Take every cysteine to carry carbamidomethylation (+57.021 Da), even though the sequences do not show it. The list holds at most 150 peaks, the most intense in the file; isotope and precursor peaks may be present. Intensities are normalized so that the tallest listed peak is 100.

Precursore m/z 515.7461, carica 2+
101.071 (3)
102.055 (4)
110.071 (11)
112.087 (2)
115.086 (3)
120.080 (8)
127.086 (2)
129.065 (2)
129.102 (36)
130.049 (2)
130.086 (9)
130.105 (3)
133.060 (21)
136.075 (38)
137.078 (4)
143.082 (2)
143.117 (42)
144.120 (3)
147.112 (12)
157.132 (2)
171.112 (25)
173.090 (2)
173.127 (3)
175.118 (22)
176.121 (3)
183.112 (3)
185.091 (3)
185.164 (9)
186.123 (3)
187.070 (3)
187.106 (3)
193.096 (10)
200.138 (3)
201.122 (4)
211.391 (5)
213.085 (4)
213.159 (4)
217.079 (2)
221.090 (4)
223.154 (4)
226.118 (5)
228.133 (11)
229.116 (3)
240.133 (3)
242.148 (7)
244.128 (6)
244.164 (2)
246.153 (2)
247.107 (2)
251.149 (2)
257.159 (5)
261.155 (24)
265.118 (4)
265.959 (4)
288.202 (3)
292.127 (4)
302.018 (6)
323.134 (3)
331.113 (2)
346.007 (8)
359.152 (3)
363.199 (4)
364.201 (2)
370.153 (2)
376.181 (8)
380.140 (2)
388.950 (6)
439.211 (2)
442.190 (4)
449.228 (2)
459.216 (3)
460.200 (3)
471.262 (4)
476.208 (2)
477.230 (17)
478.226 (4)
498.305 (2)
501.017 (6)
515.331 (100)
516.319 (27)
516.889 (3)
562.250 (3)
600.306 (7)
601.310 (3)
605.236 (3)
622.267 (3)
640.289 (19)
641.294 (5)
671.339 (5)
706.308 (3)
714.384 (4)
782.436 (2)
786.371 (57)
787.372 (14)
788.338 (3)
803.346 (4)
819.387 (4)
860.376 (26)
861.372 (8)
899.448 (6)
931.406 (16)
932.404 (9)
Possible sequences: {"VAGYYTDNK": "99%"}
Modified residues: none | Molecular formula: C46H67N11O16 | Termini: one end was not made by the enzyme | Order taken from the database: none
Explained peaks: 101.071: internal AG-CO, 129.065: internal AG, 129.102: y(1)-H2O+, 130.086: y(1)-NH3+, 130.105: y(1)-H2O+ iso1, 136.075: imm(Y), 137.078: imm(Y) iso1, 143.117: a(2)+, 144.120: a(2)+ iso1, 147.112: y(1)+, 171.112: b(2)+, 193.096: internal GY-CO, 200.138: a(3)+, 217.079: internal TD, 221.090: internal GY, 228.133: b(3)+, 244.128: y(2)-NH3+, 247.107: internal YT-H2O, 261.155: y(2)+, 265.118: internal YT, 292.127: internal AGY, 359.152: y(3)-NH3+, 376.181: y(3)+, 380.140: internal YTD, 459.216: y(4)-H2O+, 460.200: y(4)-NH3+, 477.230: y(4)+, 640.289: y(5)+, 641.294: y(5)+ iso1, 803.346: y(6)+, 860.376: y(7)+, 861.372: y(7)+ iso1, 931.406: y(8)+, 932.404: y(8)+ iso1

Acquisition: The digestion used trypsin. Recorded on Q Exactive HF-X.